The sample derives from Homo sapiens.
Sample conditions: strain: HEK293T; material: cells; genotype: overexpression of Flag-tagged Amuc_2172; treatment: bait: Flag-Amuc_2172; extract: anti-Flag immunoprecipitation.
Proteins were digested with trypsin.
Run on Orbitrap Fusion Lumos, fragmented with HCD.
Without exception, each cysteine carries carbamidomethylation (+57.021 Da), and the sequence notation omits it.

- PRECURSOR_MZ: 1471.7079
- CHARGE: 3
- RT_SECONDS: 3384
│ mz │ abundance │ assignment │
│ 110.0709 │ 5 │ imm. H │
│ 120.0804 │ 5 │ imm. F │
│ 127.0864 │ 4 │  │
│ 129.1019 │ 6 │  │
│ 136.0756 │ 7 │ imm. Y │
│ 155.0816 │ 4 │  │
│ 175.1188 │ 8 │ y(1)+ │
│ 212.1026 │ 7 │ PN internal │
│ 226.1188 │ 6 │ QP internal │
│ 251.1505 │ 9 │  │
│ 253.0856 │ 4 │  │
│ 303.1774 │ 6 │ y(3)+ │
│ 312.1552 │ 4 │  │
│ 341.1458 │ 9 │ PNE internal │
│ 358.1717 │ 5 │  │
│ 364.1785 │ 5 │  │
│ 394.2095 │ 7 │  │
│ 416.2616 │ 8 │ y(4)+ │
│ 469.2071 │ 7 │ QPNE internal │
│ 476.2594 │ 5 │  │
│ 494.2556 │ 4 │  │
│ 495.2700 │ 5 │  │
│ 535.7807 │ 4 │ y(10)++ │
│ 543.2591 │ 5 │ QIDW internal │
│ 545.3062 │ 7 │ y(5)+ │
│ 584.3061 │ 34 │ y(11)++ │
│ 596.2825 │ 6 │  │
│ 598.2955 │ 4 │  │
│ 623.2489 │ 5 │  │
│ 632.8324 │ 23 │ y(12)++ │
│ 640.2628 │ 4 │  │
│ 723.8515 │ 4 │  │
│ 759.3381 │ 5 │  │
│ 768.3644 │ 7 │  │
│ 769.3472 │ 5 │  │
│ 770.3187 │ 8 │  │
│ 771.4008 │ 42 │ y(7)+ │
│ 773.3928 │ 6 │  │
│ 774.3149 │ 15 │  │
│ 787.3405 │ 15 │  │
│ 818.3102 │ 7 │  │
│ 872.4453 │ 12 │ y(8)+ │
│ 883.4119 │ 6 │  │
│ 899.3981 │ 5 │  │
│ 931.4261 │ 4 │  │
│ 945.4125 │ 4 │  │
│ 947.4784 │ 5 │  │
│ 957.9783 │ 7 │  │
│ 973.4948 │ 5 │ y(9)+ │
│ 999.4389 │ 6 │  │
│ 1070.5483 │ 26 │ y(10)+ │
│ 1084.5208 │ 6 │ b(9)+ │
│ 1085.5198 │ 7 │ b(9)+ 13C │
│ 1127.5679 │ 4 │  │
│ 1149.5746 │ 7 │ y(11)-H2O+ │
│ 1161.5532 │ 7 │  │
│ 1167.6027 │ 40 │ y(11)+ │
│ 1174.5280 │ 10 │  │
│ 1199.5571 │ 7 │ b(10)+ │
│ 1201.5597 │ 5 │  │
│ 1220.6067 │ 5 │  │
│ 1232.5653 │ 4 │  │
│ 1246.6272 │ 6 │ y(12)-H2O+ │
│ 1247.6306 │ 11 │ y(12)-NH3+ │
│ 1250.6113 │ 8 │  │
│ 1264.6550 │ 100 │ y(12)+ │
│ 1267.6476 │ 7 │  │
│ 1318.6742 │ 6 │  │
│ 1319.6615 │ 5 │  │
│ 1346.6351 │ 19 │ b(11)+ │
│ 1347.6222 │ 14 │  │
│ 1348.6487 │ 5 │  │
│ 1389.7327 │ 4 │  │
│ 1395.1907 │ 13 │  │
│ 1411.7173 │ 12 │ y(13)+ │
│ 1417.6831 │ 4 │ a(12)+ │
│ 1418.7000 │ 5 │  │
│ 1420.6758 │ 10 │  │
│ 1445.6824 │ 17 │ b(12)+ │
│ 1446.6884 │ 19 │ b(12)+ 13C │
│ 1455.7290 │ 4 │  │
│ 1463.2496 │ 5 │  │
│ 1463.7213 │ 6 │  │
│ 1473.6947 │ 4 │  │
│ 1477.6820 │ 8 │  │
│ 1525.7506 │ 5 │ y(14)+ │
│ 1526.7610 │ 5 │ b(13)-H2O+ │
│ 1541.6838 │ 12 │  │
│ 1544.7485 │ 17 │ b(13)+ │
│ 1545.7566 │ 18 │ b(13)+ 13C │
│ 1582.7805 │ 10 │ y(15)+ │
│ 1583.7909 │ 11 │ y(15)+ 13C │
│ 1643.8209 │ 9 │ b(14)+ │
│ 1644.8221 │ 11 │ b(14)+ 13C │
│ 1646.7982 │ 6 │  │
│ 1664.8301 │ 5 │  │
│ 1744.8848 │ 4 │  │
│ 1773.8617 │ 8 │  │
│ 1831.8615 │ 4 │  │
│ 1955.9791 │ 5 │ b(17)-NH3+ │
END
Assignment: VAYAQIDWHDFVVVETVDFQPNEQGNFPPPTTPEELGAR [99%]
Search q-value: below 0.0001 | Protein: Splicing factor 3A subunit 1 (SF3A1, Q15459) | Residues: 269-307 | Taxon: Homo sapiens | Neutral mass: 4412.102 Da | Residues the ladder does not order: V1-H9, E15-Q24, P33-E34, G37-A38